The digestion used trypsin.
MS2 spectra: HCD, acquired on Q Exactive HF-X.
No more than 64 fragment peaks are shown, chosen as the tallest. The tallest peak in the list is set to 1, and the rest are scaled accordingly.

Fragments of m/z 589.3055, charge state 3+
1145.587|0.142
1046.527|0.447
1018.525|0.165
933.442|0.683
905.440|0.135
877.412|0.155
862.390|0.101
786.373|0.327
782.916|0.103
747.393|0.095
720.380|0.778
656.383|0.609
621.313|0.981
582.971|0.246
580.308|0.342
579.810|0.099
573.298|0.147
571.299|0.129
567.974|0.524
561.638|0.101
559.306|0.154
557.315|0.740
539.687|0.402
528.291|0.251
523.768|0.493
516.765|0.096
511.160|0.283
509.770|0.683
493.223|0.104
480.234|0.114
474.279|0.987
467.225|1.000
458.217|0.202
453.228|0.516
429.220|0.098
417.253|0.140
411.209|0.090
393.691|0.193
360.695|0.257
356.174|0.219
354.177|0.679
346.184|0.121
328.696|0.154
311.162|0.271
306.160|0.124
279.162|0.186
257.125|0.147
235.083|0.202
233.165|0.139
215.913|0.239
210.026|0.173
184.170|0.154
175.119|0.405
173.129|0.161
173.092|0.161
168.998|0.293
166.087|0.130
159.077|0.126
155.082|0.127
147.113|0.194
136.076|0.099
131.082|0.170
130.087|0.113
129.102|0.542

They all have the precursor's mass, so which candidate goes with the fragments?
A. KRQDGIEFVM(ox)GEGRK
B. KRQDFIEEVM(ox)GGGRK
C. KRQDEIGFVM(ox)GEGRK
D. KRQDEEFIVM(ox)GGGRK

D, which is KRQDEEFIVM(ox)GGGRK. Ion matches (b and y): 2 for A, 12 for B, 2 for C and 16 for D.

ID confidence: near certain
Peak identities: {"y1": 147.113, "y4": 417.253, "y5": 474.279, "y6": 621.313, "y6++": 311.162, "y7": 720.380, "y7++": 360.695, "b4": 528.291, "b6": 786.373, "b6++": 393.691, "b7": 933.442, "b7++": 467.225, "b8": 1046.527, "b8++": 523.768, "b9": 1145.587, "b9++": 573.298, "y1-H2O": 129.102, "y1-NH3": 130.087, "y6-CH4SO": 557.315, "y6-CH4SO++": 279.162, "y7-CH4SO": 656.383, "y7-CH4SO++": 328.696, "b7-H2O++": 458.217, "a8": 1018.525, "prec-CH4SO+++": 567.974}